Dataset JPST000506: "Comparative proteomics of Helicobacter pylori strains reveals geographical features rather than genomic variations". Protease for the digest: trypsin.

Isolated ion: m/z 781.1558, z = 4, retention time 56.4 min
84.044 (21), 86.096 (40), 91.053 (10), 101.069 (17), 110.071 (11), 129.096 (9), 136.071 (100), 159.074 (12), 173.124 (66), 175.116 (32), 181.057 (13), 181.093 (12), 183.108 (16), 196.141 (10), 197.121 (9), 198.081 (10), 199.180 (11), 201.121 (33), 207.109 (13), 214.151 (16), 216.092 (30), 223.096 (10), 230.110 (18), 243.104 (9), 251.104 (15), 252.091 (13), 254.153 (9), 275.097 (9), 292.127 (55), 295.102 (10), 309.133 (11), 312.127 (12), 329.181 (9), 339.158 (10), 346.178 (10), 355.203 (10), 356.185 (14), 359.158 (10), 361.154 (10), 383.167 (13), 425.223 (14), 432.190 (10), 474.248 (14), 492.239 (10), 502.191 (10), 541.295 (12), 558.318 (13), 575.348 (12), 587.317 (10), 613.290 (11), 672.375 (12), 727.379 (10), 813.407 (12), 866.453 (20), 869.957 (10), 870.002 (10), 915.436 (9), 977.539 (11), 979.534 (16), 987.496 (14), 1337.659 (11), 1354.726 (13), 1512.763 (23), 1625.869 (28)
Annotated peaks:
175.116 y_1
575.348 y_4
1512.763 y_13
1625.869 y_14
813.407 y_14²⁺
869.957 y_15²⁺
201.121 b_2
492.239 b_4
558.318 y_4-NH3
866.453 y_7-NH3
979.534 y_8-NH3
1337.659 y_11-NH3
183.108 b_2-H2O
346.178 b_3-H2O
587.317 b_5-H2O
987.496 b_9-H2O
173.124 a_2
329.181 SQL internal
84.044 Imm-E-H2O
86.096 Imm-L/I
101.069 Imm-Q
110.071 Imm-H
136.071 Imm-Y
Putative peptide: TVYQLNQSAYSQLLSATQELGHNPFRR
Estimated confidence: fairly confident
Modifications: none
Chemical formula: C137H213N41O43
Precursor mass error: +6.4 ppm
Explained intensity: 50%
Bond coverage: 7 of 26
From protein: Putative Outer membrane protein (A0A6F8EKS1)
Position in protein: 502-528
Protein's organism: Helicobacter pylori
Measured neutral mass: 3120.594 Da
Order taken from the database: T1-V2, Y3-Q4, L5-Q12, S15-N23, P24-R26